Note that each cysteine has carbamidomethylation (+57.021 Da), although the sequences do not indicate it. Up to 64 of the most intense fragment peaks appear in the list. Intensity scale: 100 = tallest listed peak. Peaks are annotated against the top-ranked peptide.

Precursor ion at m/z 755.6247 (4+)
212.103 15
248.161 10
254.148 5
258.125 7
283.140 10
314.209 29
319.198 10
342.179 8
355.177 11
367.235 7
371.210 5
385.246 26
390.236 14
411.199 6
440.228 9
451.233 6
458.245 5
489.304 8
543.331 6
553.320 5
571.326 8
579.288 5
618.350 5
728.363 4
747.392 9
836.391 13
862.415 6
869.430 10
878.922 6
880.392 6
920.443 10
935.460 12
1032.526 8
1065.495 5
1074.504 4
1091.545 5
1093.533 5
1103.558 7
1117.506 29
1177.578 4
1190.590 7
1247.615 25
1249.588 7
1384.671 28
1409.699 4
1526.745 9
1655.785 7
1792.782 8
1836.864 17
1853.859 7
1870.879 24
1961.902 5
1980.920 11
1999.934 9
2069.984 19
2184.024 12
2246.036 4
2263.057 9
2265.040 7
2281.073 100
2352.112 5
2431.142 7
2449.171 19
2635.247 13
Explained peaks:
| m/z | ion |
|---|---|
| 248.16 | y2 +TK |
| 319.20 | y3 +A |
| 390.24 | y4 +A |
| 489.30 | y5 +V |
| 618.35 | y6 +E |
| 747.39 | y7 +E |
| 862.42 | y8 +D |
| 1032.53 | y10 +LG |
| 1103.56 | y11 +A |
| 1190.59 | y12 +S |
| 1247.62 | y13 +G |
| 1384.67 | y14 +H |
| 728.36 | y15(2+) +A |
| 1526.75 | y16 +A |
| 1655.79 | y17 +E |
| 878.92 | y18(2+) +T |
| 1870.88 | y19 +N |
| 2069.98 | y21 +AQ |
| 2184.02 | y22 +N |
| 2281.07 | y23 +P |
| 2352.11 | y24 +A |
| 2449.17 | y25 +P |
| 2635.25 | y26 +W |
| 314.21 | b3 +SII |
| 385.25 | b4 +A |
| 571.33 | b5 +W |
| 1853.86 | y19-NH3 |
| 1980.92 | y20-H2O |
| 2263.06 | y23-H2O |
| 2431.14 | y25-H2O |
| 367.24 | b4-H2O |
| 553.32 | b5-H2O |
| 543.33 | a5 |
| 212.10 | int. PN |
| 258.13 | int. AW |
| 283.14 | int. APN |
| 355.18 | int. AWP |
| 371.21 | int. IAW |
| 411.20 | int. PNAQ |
| 451.23 | int. PAPNA |
| 579.29 | int. PAPNAQ |
Likeliest peptide: SIIAWPAPNAQNTEAAHGSALGDEEVAATK
How sure: very high, 99%
Precursor error: +0.5 ppm
Intensity explained: 74%
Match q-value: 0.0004
Source protein: Transketolase (tkt, A0ABY3Z9W4)
Taxon: Streptomyces rimosus
Neutral mass: 3018.470 Da
Order taken from the database: S1-I3, A10-Q11, L21-G22, T29-K30

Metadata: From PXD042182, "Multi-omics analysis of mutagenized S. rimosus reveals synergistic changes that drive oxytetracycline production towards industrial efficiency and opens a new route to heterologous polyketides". The analysed material came from Streptomyces rimosus subsp. rimosus. Experimental condition: material: cells. Digestion: trypsin. Spectra from Q Exactive HF. The peak lists were processed by MaxQuant, which moves fragments of known charge to their 1+ m/z.